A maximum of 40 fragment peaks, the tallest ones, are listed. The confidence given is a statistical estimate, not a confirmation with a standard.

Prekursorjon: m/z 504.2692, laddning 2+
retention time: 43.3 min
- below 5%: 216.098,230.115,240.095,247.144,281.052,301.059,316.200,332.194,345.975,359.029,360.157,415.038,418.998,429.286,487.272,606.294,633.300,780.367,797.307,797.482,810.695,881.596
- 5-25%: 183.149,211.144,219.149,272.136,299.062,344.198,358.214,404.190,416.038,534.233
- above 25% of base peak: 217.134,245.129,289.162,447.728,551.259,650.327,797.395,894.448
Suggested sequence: LPFVFDNR, 99%
Error: +0.2 ppm
Backbone bonds with an ion: 6 of 7
Protein: arsenite-transporting ATPase (CT0116, Q8KG52)
Protein's organism: Chlorobaculum tepidum
Precursor neutral mass: 1006.524 Da
Assigned peaks: 183.149 = a2+, 211.144 = b2+, 217.134 = int(PF-CO), 219.149 = int(FV-CO), 245.129 = int(PF), 247.144 = int(FV), 272.136 = y2-NH3+, 289.162 = y2+, 344.198 = int(PFV), 358.214 = b3+, 404.190 = y3+, 447.728 = y7++, 534.233 = y4-NH3+, 551.259 = y4+, 606.294 = int(PFVFD), 633.300 = y5-NH3+, 650.327 = y5+, 780.367 = y6-NH3+, 797.395 = y6+, 894.448 = y7+

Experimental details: Sample source (organism): Chlorobaculum tepidum TLS. Recorded for this sample: material: extracellular sulfur globules; time: 40 hours post incubation. Protease used: trypsin. Which fragmentation method? HCD.